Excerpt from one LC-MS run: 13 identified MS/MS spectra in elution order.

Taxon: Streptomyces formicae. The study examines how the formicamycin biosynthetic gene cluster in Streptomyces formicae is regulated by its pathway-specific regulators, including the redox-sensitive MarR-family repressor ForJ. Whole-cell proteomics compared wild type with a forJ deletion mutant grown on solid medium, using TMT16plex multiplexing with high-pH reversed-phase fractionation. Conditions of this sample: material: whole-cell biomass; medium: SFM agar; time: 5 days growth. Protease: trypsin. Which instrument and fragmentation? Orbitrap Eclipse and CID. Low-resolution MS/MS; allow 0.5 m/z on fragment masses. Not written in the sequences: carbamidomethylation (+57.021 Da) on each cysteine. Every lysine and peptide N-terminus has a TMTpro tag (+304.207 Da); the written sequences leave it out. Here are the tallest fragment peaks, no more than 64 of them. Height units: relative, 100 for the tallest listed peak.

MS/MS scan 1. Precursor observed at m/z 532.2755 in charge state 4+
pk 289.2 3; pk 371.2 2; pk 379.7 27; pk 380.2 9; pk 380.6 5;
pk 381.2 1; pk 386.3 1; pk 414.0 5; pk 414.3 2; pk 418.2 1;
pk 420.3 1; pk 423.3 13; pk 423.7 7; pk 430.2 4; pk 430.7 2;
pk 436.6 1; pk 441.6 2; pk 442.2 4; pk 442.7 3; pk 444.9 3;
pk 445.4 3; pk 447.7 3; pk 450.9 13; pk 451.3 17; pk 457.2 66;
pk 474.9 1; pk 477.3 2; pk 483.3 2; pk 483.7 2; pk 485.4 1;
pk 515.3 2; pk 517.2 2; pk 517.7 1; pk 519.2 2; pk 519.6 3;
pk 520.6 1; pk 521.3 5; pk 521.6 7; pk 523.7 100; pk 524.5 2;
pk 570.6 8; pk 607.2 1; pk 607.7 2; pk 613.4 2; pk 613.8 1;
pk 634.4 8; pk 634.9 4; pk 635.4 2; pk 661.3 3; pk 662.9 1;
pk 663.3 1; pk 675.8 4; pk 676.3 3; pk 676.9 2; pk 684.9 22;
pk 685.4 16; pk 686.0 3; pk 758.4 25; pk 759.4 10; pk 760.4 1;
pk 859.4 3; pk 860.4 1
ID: LRQHNWQTPENENR [99%]
Modified residues: only the fixed ones | Monoisotopic mass: 2125.0738 Da | Explained intensity: 40% | Bonds covered: 4 of 13 | Source protein: Single-stranded DNA-binding protein (KY5_2580, A0A291Q7S6) | Protein's organism: Streptomyces formicae
Peak assignments:
- 457.2: b8^3
- 379.7: y6^2
- 758.4: y6
- 684.9: b8^2
- 423.3: b7^3
- 759.4: y6 iso1
- 634.4: b7^2
- 430.2: y7^2
- 289.2: y2
- 859.4: y7
- 661.3: y5
- 860.4: y7 iso1

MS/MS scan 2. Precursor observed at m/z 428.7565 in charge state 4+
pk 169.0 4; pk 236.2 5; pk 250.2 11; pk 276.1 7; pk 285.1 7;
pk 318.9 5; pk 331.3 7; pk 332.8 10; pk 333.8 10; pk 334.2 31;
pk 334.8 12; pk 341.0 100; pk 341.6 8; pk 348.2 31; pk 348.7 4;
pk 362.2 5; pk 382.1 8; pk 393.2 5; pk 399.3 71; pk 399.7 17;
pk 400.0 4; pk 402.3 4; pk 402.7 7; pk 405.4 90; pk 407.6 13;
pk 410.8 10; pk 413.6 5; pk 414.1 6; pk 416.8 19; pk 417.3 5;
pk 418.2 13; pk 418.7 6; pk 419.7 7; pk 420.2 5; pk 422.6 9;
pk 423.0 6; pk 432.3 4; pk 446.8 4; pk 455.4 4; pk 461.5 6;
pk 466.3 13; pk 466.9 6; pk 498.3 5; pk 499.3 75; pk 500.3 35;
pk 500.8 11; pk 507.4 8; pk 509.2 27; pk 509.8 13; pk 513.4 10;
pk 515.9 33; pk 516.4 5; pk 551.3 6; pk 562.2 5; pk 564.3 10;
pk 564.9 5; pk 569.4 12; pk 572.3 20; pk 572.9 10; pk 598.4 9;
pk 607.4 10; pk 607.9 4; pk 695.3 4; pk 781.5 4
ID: GHPVHVVLHTGVR [99%]
Modified residues: only the fixed ones | Monoisotopic mass: 1710.9966 Da | Explained intensity: 46% | Bonds covered: 8 of 12 | Source protein: UTP--glucose-1-phosphate uridylyltransferase (KY5_0696c, A0A291Q2M0) | Protein's organism: Streptomyces formicae
Peak assignments:
- 405.4: y11^3
- 499.3: b2
- 515.9: b7^2
- 348.2: b4^2
- 334.2: a1
- 509.2: y9^2
- 572.3: b8^2
- 416.8: b5^2
- 466.3: b6^2
- 569.4: y5
- 250.2: b2^2
- 607.4: y11^2
- 332.8: y6-H2O^2
- 598.4: y11-H2O^2
- 341.6: y6^2
- 331.3: y3
- 551.3: y5-H2O
- 362.2: b1
- 695.3: b4
- 781.5: y7

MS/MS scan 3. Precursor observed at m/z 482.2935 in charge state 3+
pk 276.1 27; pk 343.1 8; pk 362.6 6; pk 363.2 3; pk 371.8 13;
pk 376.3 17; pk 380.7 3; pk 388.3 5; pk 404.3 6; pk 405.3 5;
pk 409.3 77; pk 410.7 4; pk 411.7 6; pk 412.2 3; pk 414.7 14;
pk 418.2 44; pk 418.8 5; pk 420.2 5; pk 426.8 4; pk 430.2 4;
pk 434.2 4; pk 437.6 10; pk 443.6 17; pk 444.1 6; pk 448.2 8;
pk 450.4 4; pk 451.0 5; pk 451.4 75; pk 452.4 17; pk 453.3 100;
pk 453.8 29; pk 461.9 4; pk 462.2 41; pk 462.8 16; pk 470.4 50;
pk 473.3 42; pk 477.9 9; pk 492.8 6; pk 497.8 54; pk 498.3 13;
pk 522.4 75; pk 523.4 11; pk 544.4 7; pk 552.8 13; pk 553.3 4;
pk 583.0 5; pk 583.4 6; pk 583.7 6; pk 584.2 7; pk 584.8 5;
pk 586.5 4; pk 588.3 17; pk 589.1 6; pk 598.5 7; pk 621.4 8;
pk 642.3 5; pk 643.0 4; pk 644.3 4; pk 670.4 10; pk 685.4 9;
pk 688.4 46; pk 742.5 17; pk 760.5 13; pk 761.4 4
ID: APISSYAK [99%]
Modified residues: only the fixed ones | Monoisotopic mass: 1443.8583 Da | Explained intensity: 48% | Bonds covered: 6 of 7 | Source protein: Catalase (KY5_5164c, A0A291QEZ8) | Protein's organism: Streptomyces formicae
Peak assignments:
- 453.3: b6-H2O^2
- 522.4: y2
- 451.4: y1
- 497.8: b7^2
- 473.3: b2
- 462.2: b6^2
- 452.4: y1 iso1
- 742.5: b5-H2O
- 376.3: b1
- 760.5: b5
- 371.8: b5-H2O^2
- 523.4: y2 iso1
- 685.4: y3
- 477.9: y6-H2O^2
- 430.2: y5^2
- 586.5: b3
- 761.4: b5 iso1

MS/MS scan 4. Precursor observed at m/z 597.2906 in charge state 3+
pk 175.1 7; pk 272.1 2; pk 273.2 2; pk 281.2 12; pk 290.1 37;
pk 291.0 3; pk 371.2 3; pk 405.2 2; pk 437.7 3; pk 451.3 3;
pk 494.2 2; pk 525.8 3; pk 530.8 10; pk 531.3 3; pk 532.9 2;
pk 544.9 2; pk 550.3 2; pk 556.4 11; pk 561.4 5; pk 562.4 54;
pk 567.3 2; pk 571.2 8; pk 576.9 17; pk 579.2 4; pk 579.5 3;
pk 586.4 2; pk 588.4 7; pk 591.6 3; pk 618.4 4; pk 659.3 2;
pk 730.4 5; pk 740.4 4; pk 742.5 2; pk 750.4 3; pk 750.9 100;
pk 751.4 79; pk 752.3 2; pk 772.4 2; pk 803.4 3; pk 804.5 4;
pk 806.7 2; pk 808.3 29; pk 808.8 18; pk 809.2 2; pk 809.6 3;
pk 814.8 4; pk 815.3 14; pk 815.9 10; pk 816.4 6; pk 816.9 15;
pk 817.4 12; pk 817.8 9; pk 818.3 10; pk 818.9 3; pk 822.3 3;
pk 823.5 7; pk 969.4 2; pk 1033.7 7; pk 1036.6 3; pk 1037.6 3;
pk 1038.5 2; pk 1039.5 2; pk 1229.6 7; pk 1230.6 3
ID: AGQGWFYDRDDR [99%]
Modified residues: only the fixed ones | Monoisotopic mass: 1788.8504 Da | Explained intensity: 32% | Bonds covered: 4 of 11 | Source protein: Maltodextrin glucosidase (KY5_1495c, A0A291Q4T6) | Protein's organism: Streptomyces formicae
Peak assignments:
- 750.9: b10^2
- 290.1: y2
- 808.3: b11^2
- 281.2: y4^2 or b3^2
- 175.1: y1
- 618.4: b4
- 804.5: b5

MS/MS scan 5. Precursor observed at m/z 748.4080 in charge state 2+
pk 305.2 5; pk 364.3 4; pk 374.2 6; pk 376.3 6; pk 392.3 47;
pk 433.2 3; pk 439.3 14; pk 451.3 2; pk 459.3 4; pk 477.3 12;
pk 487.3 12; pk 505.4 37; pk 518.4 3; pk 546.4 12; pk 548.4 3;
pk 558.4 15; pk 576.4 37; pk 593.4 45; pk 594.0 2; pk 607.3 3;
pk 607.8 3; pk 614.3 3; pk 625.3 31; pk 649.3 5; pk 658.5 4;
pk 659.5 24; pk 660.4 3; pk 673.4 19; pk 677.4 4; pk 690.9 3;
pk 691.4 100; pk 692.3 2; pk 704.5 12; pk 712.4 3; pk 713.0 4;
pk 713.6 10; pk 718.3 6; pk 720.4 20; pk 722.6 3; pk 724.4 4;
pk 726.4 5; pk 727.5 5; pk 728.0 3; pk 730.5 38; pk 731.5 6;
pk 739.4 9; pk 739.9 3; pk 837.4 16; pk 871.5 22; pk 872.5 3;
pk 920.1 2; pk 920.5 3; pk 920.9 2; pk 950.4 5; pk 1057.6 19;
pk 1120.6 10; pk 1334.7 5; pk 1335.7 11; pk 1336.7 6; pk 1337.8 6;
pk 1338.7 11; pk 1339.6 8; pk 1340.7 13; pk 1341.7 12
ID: AGLIPDADTYR [99%]
Modified residues: only the fixed ones | Monoisotopic mass: 1494.8003 Da | Explained intensity: 24% | Bonds covered: 6 of 10 | Source protein: Fructokinase (KY5_1884, A0A291Q5M0) | Protein's organism: Streptomyces formicae
Peak assignments:
- 625.3: y5
- 659.5: b4
- 871.5: b6
- 1057.6: b8
- 837.4: y7
- 439.3: y3
- 546.4: b3
- 1120.6: y10
- 739.4: precursor-H2O^2
- 376.3: b1
- 950.4: y8
- 660.4: b4 iso1
- 607.3: y5-H2O
- 872.5: b6 iso1
- 433.2: b2
- 518.4: a3

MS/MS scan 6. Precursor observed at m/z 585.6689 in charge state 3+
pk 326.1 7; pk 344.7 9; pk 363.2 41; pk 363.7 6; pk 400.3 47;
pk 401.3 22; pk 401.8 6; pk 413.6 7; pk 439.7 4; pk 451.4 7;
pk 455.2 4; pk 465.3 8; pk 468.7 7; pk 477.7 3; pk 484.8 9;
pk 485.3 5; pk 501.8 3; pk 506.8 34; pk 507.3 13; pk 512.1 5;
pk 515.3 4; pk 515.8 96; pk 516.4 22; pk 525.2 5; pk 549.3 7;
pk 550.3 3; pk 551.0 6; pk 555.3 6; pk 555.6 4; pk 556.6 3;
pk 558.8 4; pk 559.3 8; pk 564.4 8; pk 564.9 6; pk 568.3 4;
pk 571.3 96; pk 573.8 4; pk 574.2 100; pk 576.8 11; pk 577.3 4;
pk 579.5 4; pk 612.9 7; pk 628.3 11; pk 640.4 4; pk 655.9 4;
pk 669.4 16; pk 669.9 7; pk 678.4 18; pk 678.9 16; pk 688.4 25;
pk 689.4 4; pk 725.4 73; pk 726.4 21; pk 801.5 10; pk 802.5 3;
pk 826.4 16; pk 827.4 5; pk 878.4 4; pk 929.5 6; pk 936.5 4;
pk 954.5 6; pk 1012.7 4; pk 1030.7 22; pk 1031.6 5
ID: LAAGALQTPPMPQR [99%]
Modified residues: only the fixed ones | Monoisotopic mass: 1753.9834 Da | Explained intensity: 52% | Bonds covered: 7 of 13 | Source protein: Tellurium resistance protein (KY5_6287, A0A291QIN6) | Protein's organism: Streptomyces formicae
Peak assignments:
- 515.8: b8^2
- 725.4: y6
- 400.3: y3
- 363.2: y6^2
- 506.8: b8-H2O^2
- 688.4: b5
- 1030.7: b8
- 726.4: y6 iso1
- 678.4: b11^2
- 826.4: y7
- 669.4: y13^2 or b11-H2O^2
- 628.3: y5
- 801.5: b6
- 564.4: b9^2
- 465.3: b7^2
- 612.9: b10^2
- 929.5: b7
- 954.5: y8
- 1031.6: b8 iso1
- 827.4: y7 iso1
- 936.5: y8-H2O
- 1012.7: b8-H2O
- 689.4: b5 iso1
- 477.7: y8^2
- 802.5: b6 iso1

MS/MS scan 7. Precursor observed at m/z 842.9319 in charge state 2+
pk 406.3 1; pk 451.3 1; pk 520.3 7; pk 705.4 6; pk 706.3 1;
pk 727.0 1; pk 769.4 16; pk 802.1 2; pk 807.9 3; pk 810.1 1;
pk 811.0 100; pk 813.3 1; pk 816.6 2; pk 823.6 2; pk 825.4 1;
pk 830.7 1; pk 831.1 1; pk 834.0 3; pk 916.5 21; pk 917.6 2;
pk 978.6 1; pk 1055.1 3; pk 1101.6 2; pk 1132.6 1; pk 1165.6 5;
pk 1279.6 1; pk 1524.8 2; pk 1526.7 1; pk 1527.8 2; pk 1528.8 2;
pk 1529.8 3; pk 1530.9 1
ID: TM[Oxidation]TDPIADMLTR [90%]
Modified residues: oxidation on M2 | Monoisotopic mass: 1683.8496 Da | Explained intensity: 28% | Bonds covered: 3 of 11 | Source protein: Small ribosomal subunit protein uS8 (rpsH, A0ABY3WJI4) | Protein's organism: Streptomyces formicae
Peak assignments:
- 916.5: y8
- 769.4: b4
- 520.3: y4
- 1165.6: b8
- 834.0: precursor-H2O^2
- 917.6: y8 iso1
- 406.3: b1

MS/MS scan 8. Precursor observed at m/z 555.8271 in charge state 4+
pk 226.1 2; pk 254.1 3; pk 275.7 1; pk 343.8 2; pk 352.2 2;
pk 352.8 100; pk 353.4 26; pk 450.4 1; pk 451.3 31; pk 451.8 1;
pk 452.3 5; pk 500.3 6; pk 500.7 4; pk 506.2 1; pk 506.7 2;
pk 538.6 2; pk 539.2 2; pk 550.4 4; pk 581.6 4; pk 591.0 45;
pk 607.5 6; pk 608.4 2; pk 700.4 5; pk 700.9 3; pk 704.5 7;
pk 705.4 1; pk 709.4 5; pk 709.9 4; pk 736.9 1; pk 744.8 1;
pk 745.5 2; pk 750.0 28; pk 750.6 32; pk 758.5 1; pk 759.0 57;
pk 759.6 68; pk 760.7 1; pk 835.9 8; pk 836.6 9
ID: IDGVLHEFTTVPGVK [99%]
Modified residues: only the fixed ones | Monoisotopic mass: 2219.2811 Da | Explained intensity: 51% | Bonds covered: 5 of 14 | Source protein: DNA-directed RNA polymerase subunit alpha (rpoA, A0A291QDG2) | Protein's organism: Streptomyces formicae
Peak assignments:
- 352.8: y4^2
- 759.0: b11^2
- 451.3: y1
- 750.0: b11-H2O^2
- 704.5: y4
- 607.5: y3
- 709.4: b10^2
- 700.4: b10-H2O^2
- 550.4: y2
- 226.1: y1^2
- 608.4: y3 iso1
- 705.4: y4 iso1

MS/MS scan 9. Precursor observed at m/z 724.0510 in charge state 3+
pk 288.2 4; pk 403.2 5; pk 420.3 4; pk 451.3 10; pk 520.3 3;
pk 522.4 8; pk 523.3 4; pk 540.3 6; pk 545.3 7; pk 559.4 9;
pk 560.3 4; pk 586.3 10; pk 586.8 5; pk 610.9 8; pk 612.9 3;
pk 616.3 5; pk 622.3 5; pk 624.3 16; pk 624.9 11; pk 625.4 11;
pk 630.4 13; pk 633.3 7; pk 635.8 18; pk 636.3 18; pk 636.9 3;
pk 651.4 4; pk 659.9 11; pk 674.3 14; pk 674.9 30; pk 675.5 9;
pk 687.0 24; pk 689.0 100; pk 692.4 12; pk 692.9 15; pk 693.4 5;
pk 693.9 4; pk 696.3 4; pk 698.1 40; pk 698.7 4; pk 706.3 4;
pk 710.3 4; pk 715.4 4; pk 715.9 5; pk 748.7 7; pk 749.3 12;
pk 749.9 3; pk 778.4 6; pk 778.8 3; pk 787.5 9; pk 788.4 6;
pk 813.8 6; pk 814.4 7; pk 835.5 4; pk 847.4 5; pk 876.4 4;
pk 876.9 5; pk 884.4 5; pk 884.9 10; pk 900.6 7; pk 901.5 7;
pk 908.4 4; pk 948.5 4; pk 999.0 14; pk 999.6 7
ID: FYDPTEGGVLLDGVDLR [90%]
Modified residues: only the fixed ones | Monoisotopic mass: 2169.1278 Da | Explained intensity: 22% | Bonds covered: 8 of 16 | Source protein: Methionine ABC transporter ATP-binding protein (KY5_5588c, A0A291QGF8) | Protein's organism: Streptomyces formicae
Peak assignments:
- 635.8: b9^2
- 999.0: b16^2
- 674.3: y6
- 749.3: b11^2
- 692.4: b10^2
- 586.3: b8^2
- 884.9: b14^2
- 787.5: y7
- 559.4: y5
- 999.6: y9
- 788.4: y7 iso1
- 403.2: y3
- 560.3: y5 iso1
- 288.2: y2

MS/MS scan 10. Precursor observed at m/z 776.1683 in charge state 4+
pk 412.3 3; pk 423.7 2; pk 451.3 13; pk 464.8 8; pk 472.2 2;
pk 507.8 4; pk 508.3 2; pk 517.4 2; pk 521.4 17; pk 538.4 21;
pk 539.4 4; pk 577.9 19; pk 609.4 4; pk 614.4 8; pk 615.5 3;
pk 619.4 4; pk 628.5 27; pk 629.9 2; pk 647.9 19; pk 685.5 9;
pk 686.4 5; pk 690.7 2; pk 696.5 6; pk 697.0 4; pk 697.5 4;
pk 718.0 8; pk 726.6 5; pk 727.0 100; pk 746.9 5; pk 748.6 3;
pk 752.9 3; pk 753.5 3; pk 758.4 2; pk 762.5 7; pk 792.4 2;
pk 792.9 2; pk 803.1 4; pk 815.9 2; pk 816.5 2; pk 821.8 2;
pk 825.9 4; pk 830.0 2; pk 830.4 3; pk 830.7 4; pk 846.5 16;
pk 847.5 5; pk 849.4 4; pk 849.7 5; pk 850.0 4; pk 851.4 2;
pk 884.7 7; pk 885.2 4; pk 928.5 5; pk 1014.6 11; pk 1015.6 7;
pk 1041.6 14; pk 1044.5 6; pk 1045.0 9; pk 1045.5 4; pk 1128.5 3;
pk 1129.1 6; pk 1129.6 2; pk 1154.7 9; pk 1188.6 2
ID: LVEEAPAPFLSDAQVEELYSASK [90%]
Modified residues: only the fixed ones | Monoisotopic mass: 3100.6465 Da | Explained intensity: 29% | Bonds covered: 7 of 22 | Source protein: biotin carboxylase (KY5_5057c, A0A291QF60) | Protein's organism: Streptomyces formicae
Peak assignments:
- 628.5: b3-H2O
- 538.4: y2
- 521.4: y2-NH3
- 846.5: b5
- 451.3: y1
- 1014.6: b7
- 1045.0: y16^2
- 1015.6: b7 iso1
- 696.5: y4
- 847.5: b5 iso1
- 609.4: y3
- 539.4: y2 iso1
- 517.4: b2

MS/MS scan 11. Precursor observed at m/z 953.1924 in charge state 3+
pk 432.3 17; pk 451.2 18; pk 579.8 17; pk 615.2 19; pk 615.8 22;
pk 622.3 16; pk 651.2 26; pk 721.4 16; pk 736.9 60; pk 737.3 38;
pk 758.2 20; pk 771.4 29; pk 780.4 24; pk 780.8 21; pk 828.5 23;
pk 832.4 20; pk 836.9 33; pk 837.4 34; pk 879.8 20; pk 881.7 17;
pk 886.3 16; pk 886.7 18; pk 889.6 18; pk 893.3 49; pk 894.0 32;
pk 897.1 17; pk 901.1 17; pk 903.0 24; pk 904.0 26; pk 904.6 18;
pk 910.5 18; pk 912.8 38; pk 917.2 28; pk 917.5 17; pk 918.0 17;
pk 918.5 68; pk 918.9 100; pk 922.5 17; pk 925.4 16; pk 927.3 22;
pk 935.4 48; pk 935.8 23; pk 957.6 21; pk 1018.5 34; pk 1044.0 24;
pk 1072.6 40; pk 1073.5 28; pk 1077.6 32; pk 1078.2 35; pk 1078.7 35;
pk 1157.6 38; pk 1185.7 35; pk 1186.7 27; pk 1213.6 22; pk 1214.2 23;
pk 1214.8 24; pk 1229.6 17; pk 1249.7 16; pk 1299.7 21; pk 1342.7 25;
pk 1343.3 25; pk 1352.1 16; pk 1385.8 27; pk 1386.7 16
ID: RVGAEEVLAAGDSLLDADLLLAADR [99%]
Modified residues: only the fixed ones | Monoisotopic mass: 2856.5517 Da | Explained intensity: 33% | Bonds covered: 12 of 24 | Source protein: HAD family hydrolase (KY5_2436c, A0A291Q7Q1) | Protein's organism: Streptomyces formicae
Peak assignments:
- 736.9: b12^2
- 893.3: b15^2
- 1072.6: y10
- 1157.6: b20^2
- 1185.7: y11
- 837.4: b14^2
- 771.4: y7
- 1073.5: y10 iso1
- 1385.8: y13
- 1186.7: y11 iso1
- 1044.0: b18^2
- 780.4: b13^2
- 1214.2: b21^2
- 957.6: y9
- 886.7: y8
- 579.8: b8^2
- 1229.6: b9
- 432.3: y4
- 1249.7: b22^2
- 1386.7: y13 iso1

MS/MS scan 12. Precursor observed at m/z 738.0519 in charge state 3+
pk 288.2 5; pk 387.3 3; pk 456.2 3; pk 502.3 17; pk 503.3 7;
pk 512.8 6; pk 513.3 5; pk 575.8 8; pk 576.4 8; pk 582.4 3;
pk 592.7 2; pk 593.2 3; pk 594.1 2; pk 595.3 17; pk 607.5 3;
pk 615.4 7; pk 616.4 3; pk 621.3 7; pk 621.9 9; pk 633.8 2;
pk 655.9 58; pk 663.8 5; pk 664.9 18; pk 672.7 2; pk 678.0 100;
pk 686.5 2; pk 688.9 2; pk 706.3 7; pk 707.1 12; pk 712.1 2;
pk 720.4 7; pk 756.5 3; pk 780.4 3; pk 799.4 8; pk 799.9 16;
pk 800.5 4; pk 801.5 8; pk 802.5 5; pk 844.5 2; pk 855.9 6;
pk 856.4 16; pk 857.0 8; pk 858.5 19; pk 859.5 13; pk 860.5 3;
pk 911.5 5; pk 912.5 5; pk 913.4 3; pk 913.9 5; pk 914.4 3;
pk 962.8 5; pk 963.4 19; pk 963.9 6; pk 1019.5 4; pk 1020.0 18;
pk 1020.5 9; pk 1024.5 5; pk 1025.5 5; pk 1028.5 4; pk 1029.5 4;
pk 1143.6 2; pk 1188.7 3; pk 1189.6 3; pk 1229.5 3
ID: AAFEGMLCGLGDALDVLR [90%]
Modified residues: only the fixed ones | Monoisotopic mass: 2211.1353 Da | Explained intensity: 51% | Bonds covered: 12 of 17 | Source protein: Xylulose kinase (KY5_2521, A0A291Q752) | Protein's organism: Streptomyces formicae
Peak assignments:
- 678.0: b10^2
- 858.5: y8
- 963.4: b16^2
- 1020.0: b17^2
- 595.3: y11^2
- 502.3: y4
- 856.4: b14^2
- 859.5: y8 iso1
- 576.4: b3-H2O
- 801.5: y7
- 503.3: y4 iso1
- 615.4: y5
- 1024.5: b7
- 802.5: y7 iso1
- 911.5: b6
- 288.2: y2
- 1028.5: y10
- 616.4: y5 iso1
- 780.4: b5
- 1188.7: y11
- 387.3: y3
- 686.5: y6

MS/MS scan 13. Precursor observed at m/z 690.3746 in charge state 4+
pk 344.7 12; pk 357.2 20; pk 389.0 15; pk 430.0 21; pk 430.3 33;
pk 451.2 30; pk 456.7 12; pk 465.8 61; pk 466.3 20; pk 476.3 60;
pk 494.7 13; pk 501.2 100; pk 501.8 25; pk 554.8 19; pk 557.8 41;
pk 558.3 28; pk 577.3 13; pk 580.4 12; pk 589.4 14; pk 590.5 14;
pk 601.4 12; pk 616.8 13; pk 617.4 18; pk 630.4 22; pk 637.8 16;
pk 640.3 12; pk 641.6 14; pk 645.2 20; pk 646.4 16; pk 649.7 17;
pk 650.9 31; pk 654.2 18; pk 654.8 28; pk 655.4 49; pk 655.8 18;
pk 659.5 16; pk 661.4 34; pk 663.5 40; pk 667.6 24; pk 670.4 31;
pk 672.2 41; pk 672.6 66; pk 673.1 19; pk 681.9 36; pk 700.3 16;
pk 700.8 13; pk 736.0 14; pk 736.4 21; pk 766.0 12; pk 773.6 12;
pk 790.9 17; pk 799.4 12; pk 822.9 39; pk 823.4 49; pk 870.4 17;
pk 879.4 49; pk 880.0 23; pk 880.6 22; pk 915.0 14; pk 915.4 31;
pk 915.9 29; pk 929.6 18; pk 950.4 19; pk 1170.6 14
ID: GPVEDGAALDAVAEETGVALLSLTR [99%]
Modified residues: only the fixed ones | Monoisotopic mass: 2757.4721 Da | Explained intensity: 19% | Bonds covered: 11 of 24 | Source protein: Putative DNA-binding protein (KY5_7737, A0A291QMU8) | Protein's organism: Streptomyces formicae
Peak assignments:
- 476.3: y4
- 879.4: y17^2
- 823.4: y16^2
- 558.3: b3
- 645.2: y12^2
- 950.4: y19^2
- 929.6: y9
- 736.0: b13^2
- 915.0: y18^2
- 589.4: y5
- 580.4: y11^2
- 773.6: y7